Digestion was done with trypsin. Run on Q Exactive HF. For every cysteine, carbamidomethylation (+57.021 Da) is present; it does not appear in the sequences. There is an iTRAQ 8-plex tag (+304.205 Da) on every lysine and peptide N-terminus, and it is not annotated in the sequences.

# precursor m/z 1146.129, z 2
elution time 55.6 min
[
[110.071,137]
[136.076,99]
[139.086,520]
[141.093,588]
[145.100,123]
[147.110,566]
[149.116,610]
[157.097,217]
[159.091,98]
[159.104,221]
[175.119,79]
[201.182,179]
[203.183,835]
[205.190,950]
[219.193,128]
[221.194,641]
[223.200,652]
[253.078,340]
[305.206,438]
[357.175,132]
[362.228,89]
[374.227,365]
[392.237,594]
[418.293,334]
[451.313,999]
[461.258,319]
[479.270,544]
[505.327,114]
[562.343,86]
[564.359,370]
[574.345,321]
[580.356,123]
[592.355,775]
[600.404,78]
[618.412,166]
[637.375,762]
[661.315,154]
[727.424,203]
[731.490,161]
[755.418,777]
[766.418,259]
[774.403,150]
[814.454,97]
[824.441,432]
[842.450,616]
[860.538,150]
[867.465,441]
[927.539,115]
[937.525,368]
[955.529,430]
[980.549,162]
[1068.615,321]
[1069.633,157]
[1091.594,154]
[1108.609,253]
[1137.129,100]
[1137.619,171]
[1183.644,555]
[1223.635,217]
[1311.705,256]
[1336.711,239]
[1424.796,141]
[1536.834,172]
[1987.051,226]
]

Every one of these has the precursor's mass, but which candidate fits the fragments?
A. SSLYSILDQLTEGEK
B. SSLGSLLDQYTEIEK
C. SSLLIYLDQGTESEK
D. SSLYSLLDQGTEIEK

It is A, SSLYSILDQLTEGEK. b and y ions matched: 20 for A, 5 for B, 5 for C and 16 for D.

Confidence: 99%
Marked peaks:
m/z 136.08: immonium Y
m/z 357.18: internal-LDQ
m/z 392.24: b1
m/z 451.31: y1
m/z 461.26: b2-H2O
m/z 479.27: b2
m/z 562.34: y2-H2O
m/z 564.36: a3
m/z 574.35: b3-H2O
m/z 580.36: y2
m/z 592.36: b3
m/z 637.38: y3
m/z 727.42: a4
m/z 755.42: b4
m/z 766.42: y4
m/z 814.45: a5
m/z 824.44: b5-H2O
m/z 842.45: b5
m/z 867.47: y5
m/z 927.54: a6
m/z 937.53: b6-H2O
m/z 955.53: b6
m/z 980.55: y6
m/z 1068.62: b7
m/z 1091.59: y7-NH3
m/z 1108.61: y7
m/z 1137.13: p-H2O++
m/z 1137.62: p-NH3++
m/z 1183.64: b8
m/z 1223.64: y8
m/z 1311.71: b9
m/z 1336.71: y9
m/z 1424.80: b10
m/z 1536.83: y11